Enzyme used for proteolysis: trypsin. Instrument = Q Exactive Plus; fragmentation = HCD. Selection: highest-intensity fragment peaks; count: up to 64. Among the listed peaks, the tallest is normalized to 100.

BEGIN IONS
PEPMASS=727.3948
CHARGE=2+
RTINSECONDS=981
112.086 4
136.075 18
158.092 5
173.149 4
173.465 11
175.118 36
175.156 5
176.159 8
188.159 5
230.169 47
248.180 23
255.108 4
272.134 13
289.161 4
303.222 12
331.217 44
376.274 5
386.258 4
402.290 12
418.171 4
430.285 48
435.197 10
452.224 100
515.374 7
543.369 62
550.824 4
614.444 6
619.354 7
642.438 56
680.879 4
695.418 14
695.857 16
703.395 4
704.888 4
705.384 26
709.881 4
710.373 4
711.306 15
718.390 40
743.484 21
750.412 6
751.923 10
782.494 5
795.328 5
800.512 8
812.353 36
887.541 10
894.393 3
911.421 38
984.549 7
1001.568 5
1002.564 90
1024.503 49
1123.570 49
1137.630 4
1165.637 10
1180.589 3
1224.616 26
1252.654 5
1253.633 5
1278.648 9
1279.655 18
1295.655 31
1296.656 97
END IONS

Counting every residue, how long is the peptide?
Its length is 11 residues.

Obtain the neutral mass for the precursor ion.
1452.775 Da, i.e. (m/z − 1.00728) × 2.

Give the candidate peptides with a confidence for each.
[+229.1629]-TVLVTGSDYNR, probability 0.99

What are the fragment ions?
175.118 (y1); 289.161 (y2); 452.224 (y3); 711.306 (y6); 812.353 (y7); 911.421 (y8); 1024.503 (y9); 1123.570 (y10); 331.217 (b1); 430.285 (b2); 543.369 (b3); 642.438 (b4); 743.484 (b5); 800.512 (b6); 887.541 (b7); 1002.564 (b8); 1165.637 (b9); 158.092 (y1-NH3); 272.134 (y2-NH3); 435.197 (y3-NH3); 795.328 (y7-NH3); 894.393 (y8-NH3); 782.494 (b6-H2O); 984.549 (b8-H2O); 303.222 (a1); 402.290 (a2); 515.374 (a3); 614.444 (a4); 1137.630 (a9); 718.390 (prec-H2O(2+)); 112.086 (immonium R-NH3); 136.075 (immonium Y); 230.169 (cleaved tag)